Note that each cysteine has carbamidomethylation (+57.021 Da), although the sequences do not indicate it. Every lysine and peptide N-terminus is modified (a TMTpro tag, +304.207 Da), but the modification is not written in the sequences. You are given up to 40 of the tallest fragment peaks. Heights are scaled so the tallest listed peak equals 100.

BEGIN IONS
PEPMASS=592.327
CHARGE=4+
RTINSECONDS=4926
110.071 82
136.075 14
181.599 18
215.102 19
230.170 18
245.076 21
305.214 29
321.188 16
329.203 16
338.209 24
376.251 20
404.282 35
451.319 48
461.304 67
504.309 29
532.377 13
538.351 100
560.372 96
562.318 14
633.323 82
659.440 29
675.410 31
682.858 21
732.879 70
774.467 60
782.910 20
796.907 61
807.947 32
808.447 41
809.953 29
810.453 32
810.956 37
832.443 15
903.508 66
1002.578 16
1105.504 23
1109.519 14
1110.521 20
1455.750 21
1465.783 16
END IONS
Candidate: VGVVDEVVPEDQVHSK, carrying a sodium ion in place of a proton (+21.982 Da) at an undetermined site
Estimated confidence: very likely
From protein: Enoyl-CoA delta isomerase 1, mitochondrial (Eci1, P42125)
Position in protein: 207-222
Taxon: Mus musculus
Measured neutral mass: 2365.279 Da
Fragment annotation: 110.071 -> immonium H, 215.102 -> int VD, 245.076 -> int DE, 305.214 -> intact tag, 329.203 -> y3-H2O 2+, 338.209 -> y3 2+, 404.282 -> b1, 451.319 -> y1, 461.304 -> b2, 532.377 -> a3, 538.351 -> y2, 560.372 -> b3, 633.323 -> y8 2+, 659.440 -> b4, 675.410 -> y3, 682.858 -> y9 2+, 774.467 -> b5, 796.907 -> y11 2+, 903.508 -> b6, 1002.578 -> b7

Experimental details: Sampled organism(s): Mus musculus. A TMTpro 16-plex reference sample built from liver proteomes of eight genetically divergent mouse strains serves as a standard to measure reporter-ion interference, using peptides carrying strain-specific missense variants. The same mixed standard was injected in triplicate with three acquisition methods (high-resolution MS2, SPS-MS3, real-time-search MS3), each with and without FAIMS ion mobility. Protease used: trypsin. Instrument: Orbitrap Eclipse; fragmentation: HCD.